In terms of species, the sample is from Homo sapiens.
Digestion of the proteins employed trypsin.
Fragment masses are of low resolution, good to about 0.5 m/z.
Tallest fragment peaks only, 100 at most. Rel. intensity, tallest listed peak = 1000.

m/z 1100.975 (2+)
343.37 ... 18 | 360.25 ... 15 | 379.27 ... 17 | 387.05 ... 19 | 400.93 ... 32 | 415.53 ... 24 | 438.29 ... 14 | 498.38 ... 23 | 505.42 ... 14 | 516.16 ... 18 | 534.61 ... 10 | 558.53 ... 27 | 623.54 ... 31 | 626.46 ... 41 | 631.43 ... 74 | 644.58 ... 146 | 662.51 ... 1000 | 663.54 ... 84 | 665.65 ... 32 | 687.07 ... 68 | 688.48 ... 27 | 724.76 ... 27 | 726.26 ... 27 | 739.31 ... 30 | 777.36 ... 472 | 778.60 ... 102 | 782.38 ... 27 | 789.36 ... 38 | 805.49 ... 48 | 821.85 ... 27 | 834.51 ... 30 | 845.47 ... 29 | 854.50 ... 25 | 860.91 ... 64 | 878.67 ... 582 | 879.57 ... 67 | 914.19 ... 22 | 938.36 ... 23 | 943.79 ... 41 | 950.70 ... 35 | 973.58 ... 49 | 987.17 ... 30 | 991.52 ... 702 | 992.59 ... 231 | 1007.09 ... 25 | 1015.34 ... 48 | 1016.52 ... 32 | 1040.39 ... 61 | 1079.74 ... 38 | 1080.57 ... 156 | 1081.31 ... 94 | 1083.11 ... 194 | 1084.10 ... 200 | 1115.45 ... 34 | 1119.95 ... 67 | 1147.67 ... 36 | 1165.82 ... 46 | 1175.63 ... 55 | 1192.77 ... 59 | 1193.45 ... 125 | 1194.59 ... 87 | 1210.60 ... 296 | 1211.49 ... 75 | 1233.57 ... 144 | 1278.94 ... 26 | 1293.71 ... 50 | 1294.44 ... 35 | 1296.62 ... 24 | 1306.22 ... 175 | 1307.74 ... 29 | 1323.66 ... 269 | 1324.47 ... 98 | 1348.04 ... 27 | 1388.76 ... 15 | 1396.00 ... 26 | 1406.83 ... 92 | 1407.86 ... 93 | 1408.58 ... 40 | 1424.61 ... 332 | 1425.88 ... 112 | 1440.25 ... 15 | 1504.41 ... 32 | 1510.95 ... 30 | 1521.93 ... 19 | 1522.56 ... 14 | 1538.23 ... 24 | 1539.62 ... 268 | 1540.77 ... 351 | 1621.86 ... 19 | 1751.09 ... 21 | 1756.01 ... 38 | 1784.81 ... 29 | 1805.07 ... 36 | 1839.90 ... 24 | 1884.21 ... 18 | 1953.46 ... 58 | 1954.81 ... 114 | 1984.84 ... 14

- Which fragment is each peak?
  y6 (662.51), y6 M+1 (663.54), y7 (777.36), b7 (854.50), y8 (878.67), y8 M+1 (879.57), y9-H2O (973.58), y9 (991.52), y9 M+1 (992.59), b9-NH3 (1080.57), b10-NH3 (1193.45), b10-NH3 M+1 (1194.59), b10 (1210.60), b10 M+1 (1211.49), y11 (1233.57), b11 (1323.66), b11 M+1 (1324.47), b12-H2O (1406.83), b12 (1424.61), b13 (1539.62)

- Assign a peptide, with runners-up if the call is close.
  GLFDEEM[Dioxidation]NEILTDPSDDTK [good, 90%]

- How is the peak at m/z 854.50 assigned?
  The signal at m/z 854.50 is annotated b7: the first 7 residues (GLFDEEM), charge 1+.